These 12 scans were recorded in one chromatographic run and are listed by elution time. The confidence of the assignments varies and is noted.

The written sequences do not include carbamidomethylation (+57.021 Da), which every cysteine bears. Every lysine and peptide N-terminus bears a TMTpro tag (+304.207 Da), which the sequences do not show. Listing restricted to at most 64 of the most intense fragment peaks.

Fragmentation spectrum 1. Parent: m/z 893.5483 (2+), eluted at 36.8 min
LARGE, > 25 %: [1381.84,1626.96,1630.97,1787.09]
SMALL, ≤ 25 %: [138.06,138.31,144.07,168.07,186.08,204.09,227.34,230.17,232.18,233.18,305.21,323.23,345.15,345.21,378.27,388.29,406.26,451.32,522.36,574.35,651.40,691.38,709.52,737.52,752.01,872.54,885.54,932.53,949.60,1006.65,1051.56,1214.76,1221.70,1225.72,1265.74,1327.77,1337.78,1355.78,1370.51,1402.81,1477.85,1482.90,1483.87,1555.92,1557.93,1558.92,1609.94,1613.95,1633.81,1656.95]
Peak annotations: tag ion (305.21), a1 (378.27), b1 (406.26), y1 (451.32), y2 (522.36), b3 (574.35), y3 (651.40), b4 (1006.65)
Top candidate: TPAKEEAK - 0.90

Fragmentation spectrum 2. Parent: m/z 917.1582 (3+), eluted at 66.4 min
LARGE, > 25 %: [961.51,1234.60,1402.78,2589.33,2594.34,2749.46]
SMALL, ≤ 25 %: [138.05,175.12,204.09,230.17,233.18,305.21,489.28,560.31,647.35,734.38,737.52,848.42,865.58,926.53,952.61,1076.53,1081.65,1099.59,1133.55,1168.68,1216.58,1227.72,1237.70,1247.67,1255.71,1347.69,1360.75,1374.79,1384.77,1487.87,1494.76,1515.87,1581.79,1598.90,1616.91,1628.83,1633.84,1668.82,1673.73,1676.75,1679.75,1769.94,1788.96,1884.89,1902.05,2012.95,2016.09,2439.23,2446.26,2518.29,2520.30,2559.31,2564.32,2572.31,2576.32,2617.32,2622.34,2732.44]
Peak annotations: y1 (175.12), tag ion (305.21), y4 (489.28), y5 (560.31), y6 (647.35), y7 (734.38), b1 (737.52), y8 (848.42), b2 (865.58), b3 (952.61), y9 (961.51), y10 (1076.53), b4 (1081.65), y11 (1133.55), b5 (1168.68), a6 (1227.72), y12 (1234.60), b6-H2O (1237.70), b6 (1255.71), y13 (1347.69), a7 (1374.79), b7-H2O (1384.77), b7 (1402.78), a8 (1487.87), y14 (1494.76), b8 (1515.87), y15 (1581.79), b9-H2O (1598.90), b9 (1616.91), y16 (1668.82), b11 (1788.96), y18 (1884.89), b12 (1902.05), y19 (2012.95), b13 (2016.09), p (2749.46)
Top candidate: KQSESSFITGDINSSASLNR - 0.99

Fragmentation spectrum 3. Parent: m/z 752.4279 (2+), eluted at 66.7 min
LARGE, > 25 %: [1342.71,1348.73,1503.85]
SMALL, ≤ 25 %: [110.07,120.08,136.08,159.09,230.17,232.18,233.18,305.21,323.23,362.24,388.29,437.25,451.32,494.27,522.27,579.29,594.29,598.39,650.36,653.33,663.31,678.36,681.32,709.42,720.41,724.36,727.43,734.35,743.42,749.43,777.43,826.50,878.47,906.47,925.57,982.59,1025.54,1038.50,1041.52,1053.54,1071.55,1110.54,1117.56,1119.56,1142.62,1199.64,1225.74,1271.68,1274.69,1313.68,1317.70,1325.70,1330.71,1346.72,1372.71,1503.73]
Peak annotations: F immonium (120.08), tag ion (305.21), b1 (362.24), y1 (451.32), a2 (494.27), b2 (522.27), b3 (579.29), y2 (598.39), a4 (650.36), b4 (678.36), y3-H2O (709.42), y3 (727.43), p-H2O 2+ (743.42), a5 (749.43), b5 (777.43), y4 (826.50), a6 (878.47), b6 (906.47), y5 (925.57), y6 (982.59), a7 (1025.54), b7 (1053.54), y7 (1142.62), p (1503.85)
Top candidate: GCGVVEFK - 0.99

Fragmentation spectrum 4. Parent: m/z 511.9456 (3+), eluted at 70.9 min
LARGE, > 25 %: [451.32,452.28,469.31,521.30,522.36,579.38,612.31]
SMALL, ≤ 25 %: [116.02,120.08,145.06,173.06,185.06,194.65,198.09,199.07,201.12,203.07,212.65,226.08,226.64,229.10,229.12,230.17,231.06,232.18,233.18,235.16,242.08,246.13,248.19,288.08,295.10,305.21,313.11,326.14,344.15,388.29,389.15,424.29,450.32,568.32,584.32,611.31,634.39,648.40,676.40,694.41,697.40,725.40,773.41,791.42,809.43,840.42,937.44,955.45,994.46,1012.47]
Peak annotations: F immonium (120.08), tag ion (305.21), int(DAAM) (389.15), a1 (424.29), y1 (451.32), b1 (452.28), y3-H2O (676.40), y3 (694.41), b5 (840.42), b6-NH3 (937.44)
Top candidate: FDAAMNEK - 0.75

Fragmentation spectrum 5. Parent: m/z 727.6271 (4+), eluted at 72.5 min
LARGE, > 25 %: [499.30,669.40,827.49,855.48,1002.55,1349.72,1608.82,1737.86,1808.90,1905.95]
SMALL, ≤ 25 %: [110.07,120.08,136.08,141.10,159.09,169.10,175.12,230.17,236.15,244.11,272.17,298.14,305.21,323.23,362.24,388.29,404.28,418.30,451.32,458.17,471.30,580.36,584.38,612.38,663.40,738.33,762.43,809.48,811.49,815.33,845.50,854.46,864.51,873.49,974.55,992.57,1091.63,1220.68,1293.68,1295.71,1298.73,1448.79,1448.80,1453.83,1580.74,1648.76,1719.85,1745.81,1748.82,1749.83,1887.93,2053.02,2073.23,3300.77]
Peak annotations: H immonium (110.07), F immonium (120.08), int(PA-CO) (141.10), W immonium (159.09), int(PA) (169.10), y1 (175.12), int(GW) (244.11), y2 (272.17), int(PAE) (298.14), tag ion (305.21), b1 (362.24), int(PAEC) (458.17), a2 (471.30), b2 (499.30), a3 (584.38), b3 (612.38), b4 (669.40), a5 (827.49), b5 (855.48), y4 (864.51), a6 (974.55), y5 (992.57), b6 (1002.55), y6 (1091.63), y7 (1220.68), y8 (1349.72), y9 (1448.79), y10 (1608.82), y11-H2O (1719.85), y11 (1737.86), y12 (1808.90), y13-H2O (1887.93), y13 (1905.95), y14 (2053.02)
Top candidate: GHIGWFPAECVEEVQCKPR - 0.99

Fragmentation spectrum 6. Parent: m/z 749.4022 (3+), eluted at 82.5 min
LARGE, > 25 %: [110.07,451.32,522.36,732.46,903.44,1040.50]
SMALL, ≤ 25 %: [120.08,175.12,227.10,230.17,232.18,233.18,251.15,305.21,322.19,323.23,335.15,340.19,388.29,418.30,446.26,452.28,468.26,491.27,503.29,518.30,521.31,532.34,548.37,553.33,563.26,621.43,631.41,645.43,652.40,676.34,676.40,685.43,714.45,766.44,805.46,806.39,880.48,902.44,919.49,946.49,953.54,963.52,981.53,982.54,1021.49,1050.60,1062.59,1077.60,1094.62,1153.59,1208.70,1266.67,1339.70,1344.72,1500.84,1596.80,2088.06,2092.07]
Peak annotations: H immonium (110.07), F immonium (120.08), y1 (175.12), tag ion (305.21), y2 (335.15), int(PEI) (340.19), b1 (452.28), b2 (553.33), y4 (563.26), b3 (652.40), y5 (676.34), b4 (766.44), b5 (880.48), y7 (902.44), a6 (953.54), b6-H2O (963.52), b6 (981.53), y8-H2O (1021.49), b7 (1094.62)
Top candidate: FTVNNTILHPEIVECR - 0.99

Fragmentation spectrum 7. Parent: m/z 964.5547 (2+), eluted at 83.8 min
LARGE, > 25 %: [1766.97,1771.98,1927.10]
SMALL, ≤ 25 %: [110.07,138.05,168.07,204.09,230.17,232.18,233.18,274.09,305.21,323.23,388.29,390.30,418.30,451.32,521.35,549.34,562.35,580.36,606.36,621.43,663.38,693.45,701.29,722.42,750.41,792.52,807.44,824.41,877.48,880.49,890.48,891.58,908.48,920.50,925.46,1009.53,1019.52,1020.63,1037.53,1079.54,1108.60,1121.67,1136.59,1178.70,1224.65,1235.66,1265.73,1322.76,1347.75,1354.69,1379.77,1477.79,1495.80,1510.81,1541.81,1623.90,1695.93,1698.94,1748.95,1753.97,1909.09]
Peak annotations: tag ion (305.21), a1 (390.30), b1 (418.30), y1 (451.32), a2 (521.35), b2 (549.34), y2-H2O (562.35), y2 (580.36), b3 (606.36), b4 (663.38), y3 (693.45), a5 (722.42), b5 (750.41), y4 (792.52), b6 (807.44), a7 (880.49), b7-H2O (890.48), y5 (891.58), b7 (908.48), a8 (1009.53), b8-H2O (1019.52), y6 (1020.63), b8 (1037.53), a9 (1108.60), y7 (1121.67), b9 (1136.59), y8 (1178.70), b10 (1235.66), y9 (1265.73), y10 (1322.76), y11 (1379.77), b12 (1477.79), y12 (1510.81)
Top candidate: IMGGSGTEVVLEK - 0.99

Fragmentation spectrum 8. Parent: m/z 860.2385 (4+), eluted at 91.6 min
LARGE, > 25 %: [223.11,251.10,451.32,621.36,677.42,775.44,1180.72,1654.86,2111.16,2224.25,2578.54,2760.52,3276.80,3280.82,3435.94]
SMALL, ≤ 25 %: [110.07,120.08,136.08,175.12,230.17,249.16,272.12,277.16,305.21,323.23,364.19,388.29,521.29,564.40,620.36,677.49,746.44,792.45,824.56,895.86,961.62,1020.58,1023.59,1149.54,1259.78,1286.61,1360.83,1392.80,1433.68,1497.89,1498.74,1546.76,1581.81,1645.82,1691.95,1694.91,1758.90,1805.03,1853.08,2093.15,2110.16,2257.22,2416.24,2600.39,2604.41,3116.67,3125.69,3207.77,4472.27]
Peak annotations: F immonium (120.08), tag ion (305.21), y1 (451.32), y3 (677.42), b9 2+ (746.44), y4 (792.45), b6 (1180.72), b8 (1392.80), b11 (1691.95), b12 (1805.03)
Top candidate: AGSLKDPDVAELFFKDDPEK - 0.90

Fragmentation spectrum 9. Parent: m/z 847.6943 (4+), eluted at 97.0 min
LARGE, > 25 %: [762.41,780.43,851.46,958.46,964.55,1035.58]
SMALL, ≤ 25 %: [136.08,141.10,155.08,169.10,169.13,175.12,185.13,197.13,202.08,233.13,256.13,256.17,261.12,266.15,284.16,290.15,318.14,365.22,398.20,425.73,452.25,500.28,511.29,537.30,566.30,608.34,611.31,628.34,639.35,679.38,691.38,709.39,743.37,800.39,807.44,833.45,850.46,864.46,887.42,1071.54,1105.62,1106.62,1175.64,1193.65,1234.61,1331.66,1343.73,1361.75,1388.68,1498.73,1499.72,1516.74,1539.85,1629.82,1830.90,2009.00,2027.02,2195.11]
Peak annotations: Y immonium (136.08), int(PA-CO) (141.10), int(GP) (155.08), int(PA) (169.10), int(PV-CO) (169.13), y1 (175.12), int(AL) (185.13), int(PV) (197.13), int(SN) (202.08), int(PY-CO) (233.13), int(ASP) (256.13), int(AAL) (256.17), int(PY) (261.12), int(PAP) (266.15), int(PVS) (284.16), y2 (290.15), int(GPY) (318.14), int(PAPV) (365.22), int(PVSN) (398.20), int(PAPVS) (452.25), y4 (500.28), int(PVSNL) (511.29), b2 (537.30), int(PAPVSN) (566.30), b3 (608.34), y5-NH3 (611.31), y5 (628.34), int(PVSNLQ) (639.35), b4-H2O (691.38), b4 (709.39), y6 (743.37), b5-H2O (762.41), b5 (780.43), y7 (800.39), b6-H2O (833.45), b6 (851.46), y8 (887.42), y9 (958.46), b7 (964.55), b8 (1035.58), y10 (1071.54), b9 (1106.62), b10-H2O (1175.64), b10 (1193.65), y11 (1234.61), y12 (1331.66), b12-H2O (1343.73), b12 (1361.75), y13 (1388.68), y14-H2O (1498.73), y14-NH3 (1499.72), y14 (1516.74), b14-H2O (1539.85), y15 (1629.82), y17 (1830.90), y19-H2O (2009.00), y19 (2027.02), y21 (2195.11)
Top candidate: TMATAALAASPAPVSNLQGPYLASGDQPLDR - 0.99

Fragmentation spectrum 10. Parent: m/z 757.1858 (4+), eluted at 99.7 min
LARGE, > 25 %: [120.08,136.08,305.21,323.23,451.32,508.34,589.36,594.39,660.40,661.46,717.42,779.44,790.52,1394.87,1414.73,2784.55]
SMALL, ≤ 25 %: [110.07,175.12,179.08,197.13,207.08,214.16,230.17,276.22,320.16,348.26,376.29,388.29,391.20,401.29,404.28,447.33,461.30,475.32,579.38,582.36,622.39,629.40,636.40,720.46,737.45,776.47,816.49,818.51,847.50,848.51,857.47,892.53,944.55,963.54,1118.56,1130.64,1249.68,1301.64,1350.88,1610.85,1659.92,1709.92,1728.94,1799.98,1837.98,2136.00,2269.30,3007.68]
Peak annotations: H immonium (110.07), Y immonium (136.08), tag ion (305.21), y1 (451.32), y3 (661.46), b9 (1301.64), b10 (1414.73), b12 (1610.85), b13 (1709.92), b14 (1837.98)
Top candidate: YQDAPGVEHIPVVQIDLSVPLK - 0.90

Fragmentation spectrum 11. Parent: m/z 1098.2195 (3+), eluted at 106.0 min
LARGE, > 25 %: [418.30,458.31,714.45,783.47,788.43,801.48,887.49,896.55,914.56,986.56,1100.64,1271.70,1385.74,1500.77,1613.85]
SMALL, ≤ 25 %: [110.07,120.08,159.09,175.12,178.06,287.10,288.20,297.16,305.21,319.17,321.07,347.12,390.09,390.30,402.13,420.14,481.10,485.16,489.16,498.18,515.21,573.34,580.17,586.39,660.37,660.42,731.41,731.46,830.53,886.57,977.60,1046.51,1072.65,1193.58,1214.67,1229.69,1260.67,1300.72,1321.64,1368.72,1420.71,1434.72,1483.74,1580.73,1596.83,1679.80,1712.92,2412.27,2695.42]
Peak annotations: W immonium (159.09), y1 (175.12), int(DNG) (287.10), y2 (288.20), int(PAQ) (297.16), tag ion (305.21), int(CC) (321.07), int(WC) (347.12), a1 (390.30), int(DNGD) (402.13), b1 (418.30), int(CCV) (420.14), y4 (458.31), int(CCC) (481.10), y5 (573.34), int(CCCV) (580.17), b3 (586.39), y6 (660.37), b4 (714.45), y7 (731.41), b5-H2O (783.47), y8 (788.43), b5 (801.48), a6 (886.57), y9 (887.49), b6-H2O (896.55), b6 (914.56), y10 (986.56), a7 (1072.65), b7 (1100.64), y12 (1214.67), b8 (1260.67), y13 (1271.70), y14-NH3 (1368.72), y14 (1385.74), b9 (1420.71), y15-NH3 (1483.74), y15 (1500.77), b10 (1580.73), y16-NH3 (1596.83), y16 (1613.85), b11 (1679.80), y17 (1712.92)
Top candidate: LPAQSIWCCCVLDNGDIVVGASDGIIR - 0.99

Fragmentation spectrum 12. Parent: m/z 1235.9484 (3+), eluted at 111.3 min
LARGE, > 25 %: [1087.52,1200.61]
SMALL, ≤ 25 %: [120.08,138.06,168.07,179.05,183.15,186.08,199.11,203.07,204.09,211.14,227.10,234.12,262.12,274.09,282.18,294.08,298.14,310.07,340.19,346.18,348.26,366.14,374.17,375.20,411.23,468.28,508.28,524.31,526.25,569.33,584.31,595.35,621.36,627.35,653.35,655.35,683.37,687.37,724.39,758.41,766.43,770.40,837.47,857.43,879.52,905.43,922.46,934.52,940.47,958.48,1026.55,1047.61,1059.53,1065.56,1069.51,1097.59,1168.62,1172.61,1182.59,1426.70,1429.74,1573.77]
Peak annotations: F immonium (120.08), y1 (179.05), int(IP-CO) (183.15), int(PT) (199.11), int(IP) (211.14), int(PE) (227.10), int(NF-CO) (234.12), int(NF) (262.12), y2 (294.08), int(APE) (298.14), int(EIP) (340.19), int(FPT) (346.18), int(PEF) (374.17), int(NFL) (375.20), int(APEI) (411.23), b1 (468.28), int(PEIAL) (524.31), b2 (569.33), int(PEIALE) (653.35), b3 (683.37), b4 (770.40), b5 (857.43), b6-H2O (940.47), b6 (958.48), a7 (1059.53), b7-H2O (1069.51), b7 (1087.52), a8 (1172.61), b8-H2O (1182.59), b8 (1200.61), b10 (1426.70), b11 (1573.77)
Top candidate: YTNSSTEIPEFPTAPEIALELLM(ox)AVNFLDC - 0.90

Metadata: The sample was sourced from Rattus norvegicus. Sample conditions: material: hippocampus; time: young adult (8 weeks old at start); tmt mix: ethanol gavage and water gavage rats; fraction: 5. Enzyme used for proteolysis: trypsin. Data were collected on Q Exactive HF.